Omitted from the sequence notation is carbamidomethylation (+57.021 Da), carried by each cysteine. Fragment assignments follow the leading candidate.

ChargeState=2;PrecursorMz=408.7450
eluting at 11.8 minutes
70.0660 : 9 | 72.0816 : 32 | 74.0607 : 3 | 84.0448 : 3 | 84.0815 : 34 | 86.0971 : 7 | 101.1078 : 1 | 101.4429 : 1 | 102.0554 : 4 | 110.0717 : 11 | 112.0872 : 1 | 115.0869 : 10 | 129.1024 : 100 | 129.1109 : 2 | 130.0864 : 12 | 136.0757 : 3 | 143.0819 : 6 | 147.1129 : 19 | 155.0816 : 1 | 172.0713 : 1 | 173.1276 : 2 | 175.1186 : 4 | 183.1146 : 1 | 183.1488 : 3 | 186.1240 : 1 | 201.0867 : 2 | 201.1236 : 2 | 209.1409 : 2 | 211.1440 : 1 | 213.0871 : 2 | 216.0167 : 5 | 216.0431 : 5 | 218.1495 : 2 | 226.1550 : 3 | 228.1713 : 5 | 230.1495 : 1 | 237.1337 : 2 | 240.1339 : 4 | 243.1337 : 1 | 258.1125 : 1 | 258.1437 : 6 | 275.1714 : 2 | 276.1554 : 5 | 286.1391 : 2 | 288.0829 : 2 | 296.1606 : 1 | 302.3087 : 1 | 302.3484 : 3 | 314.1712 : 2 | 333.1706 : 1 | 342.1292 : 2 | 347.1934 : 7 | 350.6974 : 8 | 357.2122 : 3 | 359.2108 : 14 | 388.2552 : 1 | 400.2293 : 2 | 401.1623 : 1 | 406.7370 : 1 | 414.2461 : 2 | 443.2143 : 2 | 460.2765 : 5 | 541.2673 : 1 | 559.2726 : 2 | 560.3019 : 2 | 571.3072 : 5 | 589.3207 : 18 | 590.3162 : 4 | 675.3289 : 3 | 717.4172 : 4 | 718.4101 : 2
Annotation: y1 +K at 147.1129 | y2 +E at 276.1554 | y3 +A at 347.1934 | y4 +L at 460.2765 | y5 +E at 589.3207 | y6 +K at 717.4172 | y6(2+) at 359.2108 | b2 +VK at 228.1713 | b3 +E at 357.2122 | y1-H2O at 129.1024 | y1-NH3 at 130.0864 | y2-H2O at 258.1437 | y5-H2O at 571.3072 | y6-NH3(2+) at 350.6974 | b2-NH3 at 211.1440 | precursor-NH3(2+) at 400.2293 | internal ELA-H2O at 296.1606 | internal ELA at 314.1712 | internal ELAE at 443.2143 | V immonium at 72.0816 | E-H2O immonium at 84.0448 | K-NH3 immonium at 84.0815 | L/I immonium at 86.0971 | K immonium at 101.1078 | E immonium at 102.0554
Hits:
  VKELAEK (confident)
Mods: none
Molecular formula: C36H65N9O12
Monoisotopic mass: 815.4753 Da
Precursor mass error: +0.2 ppm
Cleavages seen: 6 of 6
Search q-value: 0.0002
Taxon: Giardia duodenalis
Order taken from the database: none

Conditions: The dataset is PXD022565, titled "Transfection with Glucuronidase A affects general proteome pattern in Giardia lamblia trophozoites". This one is from Giardia duodenalis assemblage B. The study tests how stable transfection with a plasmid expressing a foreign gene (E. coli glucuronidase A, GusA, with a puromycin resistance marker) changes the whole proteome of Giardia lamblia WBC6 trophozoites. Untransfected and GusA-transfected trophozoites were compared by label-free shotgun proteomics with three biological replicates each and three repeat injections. Sample details: strain: WBC6; material: trophozoites; genotype: wild type (untransfected); medium: modified TYI-S-33. Digested with trypsin. The measurements used Q Exactive HF as the mass spectrometer and HCD for fragmentation.